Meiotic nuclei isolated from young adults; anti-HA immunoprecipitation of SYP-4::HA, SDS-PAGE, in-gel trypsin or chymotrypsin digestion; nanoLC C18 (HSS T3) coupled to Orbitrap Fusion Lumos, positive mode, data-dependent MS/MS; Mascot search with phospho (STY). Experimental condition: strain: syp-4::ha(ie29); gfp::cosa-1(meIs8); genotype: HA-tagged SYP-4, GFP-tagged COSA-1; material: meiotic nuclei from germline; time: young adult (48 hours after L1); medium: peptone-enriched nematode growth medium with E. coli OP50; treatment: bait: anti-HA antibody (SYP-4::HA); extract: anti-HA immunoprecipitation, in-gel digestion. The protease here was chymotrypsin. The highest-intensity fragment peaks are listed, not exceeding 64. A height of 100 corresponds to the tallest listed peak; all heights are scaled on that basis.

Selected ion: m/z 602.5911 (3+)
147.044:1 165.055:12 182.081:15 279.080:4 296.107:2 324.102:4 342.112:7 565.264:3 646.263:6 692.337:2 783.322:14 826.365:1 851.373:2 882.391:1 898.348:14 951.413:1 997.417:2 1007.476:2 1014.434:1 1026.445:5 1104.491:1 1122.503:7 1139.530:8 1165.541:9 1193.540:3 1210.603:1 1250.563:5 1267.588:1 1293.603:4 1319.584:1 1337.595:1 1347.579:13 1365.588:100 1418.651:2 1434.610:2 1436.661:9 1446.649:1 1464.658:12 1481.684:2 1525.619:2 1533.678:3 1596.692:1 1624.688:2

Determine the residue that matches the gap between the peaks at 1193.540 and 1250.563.
Measured gap 57.023 versus residue mass 57.021: a match to glycine (G).

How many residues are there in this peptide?
15 residues long.

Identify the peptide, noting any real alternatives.
(-17.03)-QDLKDHMRDAGDVC(+57.02)Y 99%

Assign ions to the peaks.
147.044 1 unassigned
165.055 12 unassigned
182.081 15 y1
279.080 4 unassigned
296.107 2 unassigned
324.102 4 y2-H2O
342.112 7 y2
565.264 3 b5-H2O
646.263 6 unassigned
692.337 2 unassigned
783.322 14 unassigned
826.365 1 unassigned
851.373 2 b7
882.391 1 unassigned
898.348 14 unassigned
951.413 1 unassigned
997.417 2 unassigned
1007.476 2 b8
1014.434 1 unassigned
1026.445 5 unassigned
1104.491 1 b9-H2O
1122.503 7 b9
1139.530 8 unassigned
1165.541 9 a10
1193.540 3 b10
1210.603 1 unassigned
1250.563 5 b11
1267.588 1 unassigned
1293.603 4 unassigned
1319.584 1 unassigned
1337.595 1 a12
1347.579 13 b12-H2O
1365.588 100 b12
1418.651 2 unassigned
1434.610 2 unassigned
1436.661 9 a13
1446.649 1 b13-H2O
1464.658 12 b13
1481.684 2 unassigned
1525.619 2 unassigned
1533.678 3 unassigned
1596.692 1 a14
1624.688 2 b14

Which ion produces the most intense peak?
The m/z 1365.588 peak is b12, meaning the first 12 residues (QDLKDHMRDAGD), charge 1+.

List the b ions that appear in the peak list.
b7, b8, b9, b10, b11, b12, b13 and b14.

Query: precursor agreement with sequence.
m/z calculated: 602.5909. Resulting error: +0.3 ppm.